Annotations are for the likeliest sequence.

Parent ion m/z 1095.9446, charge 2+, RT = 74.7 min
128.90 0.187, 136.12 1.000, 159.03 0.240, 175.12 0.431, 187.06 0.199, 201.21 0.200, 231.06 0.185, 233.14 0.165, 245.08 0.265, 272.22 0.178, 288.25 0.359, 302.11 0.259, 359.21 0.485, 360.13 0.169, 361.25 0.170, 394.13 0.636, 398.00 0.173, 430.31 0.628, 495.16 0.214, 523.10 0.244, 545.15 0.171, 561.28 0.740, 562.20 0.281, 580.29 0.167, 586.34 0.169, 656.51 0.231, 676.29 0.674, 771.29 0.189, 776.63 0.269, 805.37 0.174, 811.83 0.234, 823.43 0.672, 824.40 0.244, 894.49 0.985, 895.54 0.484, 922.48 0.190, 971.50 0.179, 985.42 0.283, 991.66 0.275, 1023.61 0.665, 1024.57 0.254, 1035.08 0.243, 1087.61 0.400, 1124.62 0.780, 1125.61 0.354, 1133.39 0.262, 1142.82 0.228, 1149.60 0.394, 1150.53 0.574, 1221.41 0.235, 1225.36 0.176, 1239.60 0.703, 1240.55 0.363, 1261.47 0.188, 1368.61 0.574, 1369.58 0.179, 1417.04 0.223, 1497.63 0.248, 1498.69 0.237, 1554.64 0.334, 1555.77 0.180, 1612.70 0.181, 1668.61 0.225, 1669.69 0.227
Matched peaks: 175.12 -> y1 | 288.25 -> y2 | 359.21 -> y3 | 430.31 -> y4 | 561.28 -> y5 | 823.43 -> y7 | 894.49 -> y8 | 1023.61 -> y9 | 1124.62 -> y10 | 1239.60 -> y11 | 1368.61 -> y12 | 1497.63 -> y13 | 1554.64 -> y14 | 1668.61 -> y16 | 394.13 -> b3 | 523.10 -> b4 | 580.29 -> b5 | 495.16 -> a4 | 676.29 -> y6 or b7-18 | 805.37 -> b8-18 or y7-18 | 360.13 -> y3 M+1 | 824.40 -> y7 M+1 | 895.54 -> y8 M+1 | 1024.57 -> y9 M+1 | 1125.61 -> y10 M+1 | 1240.55 -> y11 M+1 | 1369.58 -> y12 M+1 | 1498.69 -> y13 M+1 | 1555.77 -> y14 M+1 | 1669.69 -> y16 M+1
Sequences that fit:
1. YDDEGGGEEDTEAFDMAALR, 99%
Mods: none
Molecular formula: C90H131N23O39S
Monoisotopic mass: 2189.8695 Da
Precursor mass error: +2.3 ppm
Share of listed intensity explained: 59%
Backbone bonds with an ion: 16 of 19
Organism: Mus musculus
Observed mass: 2189.875 Da

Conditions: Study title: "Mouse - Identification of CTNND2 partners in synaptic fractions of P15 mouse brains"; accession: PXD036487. Origin (species): Mus musculus. Brain subcellular fractionation gave CHAPS-solubilised synaptic membranes; co-IP used anti-CTNND2 or IgG cross-linked to protein G magnetic beads; on-bead trypsin/LysC digestion; C18 StageTip desalting; LC-MS/MS on an Orbitrap Fusion. Digestion enzyme: trypsin. MS instrument: Orbitrap Fusion | fragmentation: HCD. Low-resolution MS/MS; allow 0.5 m/z on fragment masses.